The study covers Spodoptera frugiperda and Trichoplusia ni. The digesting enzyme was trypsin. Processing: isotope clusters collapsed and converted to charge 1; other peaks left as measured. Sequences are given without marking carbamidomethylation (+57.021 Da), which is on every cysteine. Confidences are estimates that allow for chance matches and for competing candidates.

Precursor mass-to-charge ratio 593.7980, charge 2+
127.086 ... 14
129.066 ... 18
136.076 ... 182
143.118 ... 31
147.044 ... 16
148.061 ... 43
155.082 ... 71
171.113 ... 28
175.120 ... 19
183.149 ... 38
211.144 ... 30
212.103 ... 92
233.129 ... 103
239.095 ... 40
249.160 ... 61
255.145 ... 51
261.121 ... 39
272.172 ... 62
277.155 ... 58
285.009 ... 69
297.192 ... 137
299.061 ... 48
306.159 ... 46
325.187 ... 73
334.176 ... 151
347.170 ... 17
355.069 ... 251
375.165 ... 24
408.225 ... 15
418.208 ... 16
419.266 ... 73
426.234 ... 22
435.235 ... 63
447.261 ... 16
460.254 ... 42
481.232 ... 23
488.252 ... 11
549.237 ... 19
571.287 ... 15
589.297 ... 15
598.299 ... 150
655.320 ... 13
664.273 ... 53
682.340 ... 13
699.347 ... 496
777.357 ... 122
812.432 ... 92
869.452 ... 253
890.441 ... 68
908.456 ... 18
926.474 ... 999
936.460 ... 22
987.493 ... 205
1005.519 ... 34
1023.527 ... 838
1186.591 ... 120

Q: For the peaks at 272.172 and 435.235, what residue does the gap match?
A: The gap comes to 163.063. The residue that fits is tyrosine (Y), residue mass 163.063.

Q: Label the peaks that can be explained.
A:
ion	m/z
y1+ +R	175.120
y2+ +P	272.172
y3+ +Y	435.235
y4+ +Y	598.299
y5+ +T	699.347
y6+ +I	812.432
y7+ +G	869.452
y8+ +G	926.474
y9+ +P	1023.527
b2+ +YP	261.121
b4+ +GG	375.165
b5+ +I	488.252
b6+ +T	589.297
y2-NH3+	255.145
y3-NH3+	418.208
y8-H2O+	908.456
y9-H2O+	1005.519
b6-H2O+	571.287
a2+	233.129
a4+	347.170
a5+	460.254
prec+	1186.591
PG-CO internal	127.086
GI-CO internal	143.118
PG internal	155.082
GI internal	171.113
PGG internal	212.103
PGGI internal	325.187
PGGIT internal	426.234
Imm-Y	136.076

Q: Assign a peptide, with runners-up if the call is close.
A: YPGGITYYPR
Est. probability: 99%
Not ruled out: n/a